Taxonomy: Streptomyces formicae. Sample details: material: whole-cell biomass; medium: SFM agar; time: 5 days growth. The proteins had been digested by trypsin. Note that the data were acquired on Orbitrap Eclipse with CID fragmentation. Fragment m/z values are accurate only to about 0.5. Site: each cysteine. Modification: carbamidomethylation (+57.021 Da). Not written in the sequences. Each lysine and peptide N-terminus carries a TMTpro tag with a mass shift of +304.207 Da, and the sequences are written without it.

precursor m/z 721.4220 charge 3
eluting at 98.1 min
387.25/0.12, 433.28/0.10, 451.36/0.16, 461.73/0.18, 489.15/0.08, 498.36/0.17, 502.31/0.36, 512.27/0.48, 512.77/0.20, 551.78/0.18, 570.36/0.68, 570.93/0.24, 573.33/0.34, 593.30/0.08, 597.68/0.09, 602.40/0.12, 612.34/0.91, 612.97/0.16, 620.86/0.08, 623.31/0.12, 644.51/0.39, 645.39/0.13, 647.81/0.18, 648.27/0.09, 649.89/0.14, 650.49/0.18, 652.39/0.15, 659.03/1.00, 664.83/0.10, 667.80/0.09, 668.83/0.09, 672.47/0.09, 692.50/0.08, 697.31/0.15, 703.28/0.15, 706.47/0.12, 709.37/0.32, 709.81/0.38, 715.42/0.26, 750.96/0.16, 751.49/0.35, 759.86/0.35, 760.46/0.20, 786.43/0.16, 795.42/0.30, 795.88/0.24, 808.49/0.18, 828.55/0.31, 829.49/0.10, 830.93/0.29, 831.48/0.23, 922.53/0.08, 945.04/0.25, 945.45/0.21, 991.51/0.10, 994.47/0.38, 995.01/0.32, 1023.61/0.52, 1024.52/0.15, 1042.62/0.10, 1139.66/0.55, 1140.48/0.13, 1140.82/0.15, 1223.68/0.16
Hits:
#1 TVFVGGGTPTLLAAADLVR, probability 99%
Modified residues: only the fixed ones
Monoisotopic mass: 2161.2431 Da
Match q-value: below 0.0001
Order not fixed by the main ion series: T1-F3, T10-L11
Fragment ions:
m/z 387.25: y3
m/z 502.31: y4
m/z 573.33: y5
m/z 644.51: y6
m/z 715.42: y7
m/z 828.55: y8
m/z 1042.62: y10
m/z 1139.66: y11
m/z 570.36: y11 2+
m/z 620.86: y12 2+
m/z 706.47: y15 2+
m/z 652.39: b3
m/z 751.49: b4
m/z 808.49: b5
m/z 922.53: b7
m/z 1023.61: b8
m/z 759.86: b13 2+
m/z 795.42: b14 2+
m/z 830.93: b15 2+
m/z 945.04: b17 2+
m/z 994.47: b18 2+
m/z 1223.68: y12-NH3
m/z 602.40: b10-H2O 2+
m/z 659.03: b11-H2O 2+
m/z 750.96: b13-H2O 2+
m/z 786.43: b14-H2O 2+
m/z 645.39: y6 iso1
m/z 1024.52: b8 iso1
m/z 1140.48: y11 iso1